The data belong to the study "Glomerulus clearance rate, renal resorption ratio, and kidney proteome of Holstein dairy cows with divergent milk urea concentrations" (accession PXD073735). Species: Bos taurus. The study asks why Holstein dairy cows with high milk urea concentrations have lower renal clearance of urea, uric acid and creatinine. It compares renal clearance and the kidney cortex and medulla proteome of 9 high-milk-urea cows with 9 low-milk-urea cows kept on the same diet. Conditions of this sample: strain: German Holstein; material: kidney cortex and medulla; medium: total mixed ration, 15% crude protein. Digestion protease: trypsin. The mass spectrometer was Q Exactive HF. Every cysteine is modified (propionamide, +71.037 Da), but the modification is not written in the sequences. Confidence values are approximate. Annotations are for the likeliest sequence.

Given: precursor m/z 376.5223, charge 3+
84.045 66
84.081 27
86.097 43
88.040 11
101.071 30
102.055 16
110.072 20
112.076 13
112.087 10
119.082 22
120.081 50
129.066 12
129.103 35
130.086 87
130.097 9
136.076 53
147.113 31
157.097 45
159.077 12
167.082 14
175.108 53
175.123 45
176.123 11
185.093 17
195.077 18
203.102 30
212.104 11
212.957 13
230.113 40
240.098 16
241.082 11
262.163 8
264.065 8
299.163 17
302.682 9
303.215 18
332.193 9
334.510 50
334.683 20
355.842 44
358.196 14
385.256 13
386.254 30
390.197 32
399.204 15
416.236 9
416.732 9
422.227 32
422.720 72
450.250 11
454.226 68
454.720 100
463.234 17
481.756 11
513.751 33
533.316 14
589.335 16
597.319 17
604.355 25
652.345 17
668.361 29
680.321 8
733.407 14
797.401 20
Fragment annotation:
84.045	Imm-E-H2O
84.081	Imm-K-NH3
101.071	Imm-Q
102.055	Imm-E
112.087	Imm-R-NH3
120.081	Imm-F
175.108	a2
185.093	b2-H2O
203.102	b2
299.163	y4²⁺
302.682	y5-CH4SO²⁺
303.215	y2
334.683	y5²⁺
386.254	y3-CH4SO
390.197	y6-H2O²⁺
399.204	y6²⁺
450.250	y3
454.226	y7-H2O²⁺
454.720	y7-NH3²⁺
463.234	y7²⁺
597.319	y4
604.355	y5-CH4SO
668.361	y5
733.407	y6-CH4SO
797.401	y6
Ranking:
1) TTQEAFM[Oxidation]KR 99%
Modified residues: oxidation on M7; Elemental formula: C47H78N14O16S; Theoretical neutral mass: 1126.5441 Da; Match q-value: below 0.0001; From protein: Fructose-bisphosphate aldolase B (ALDOB, Q3T0S5); Measured neutral mass: 1126.545 Da; Residues the ladder does not order: K8-R9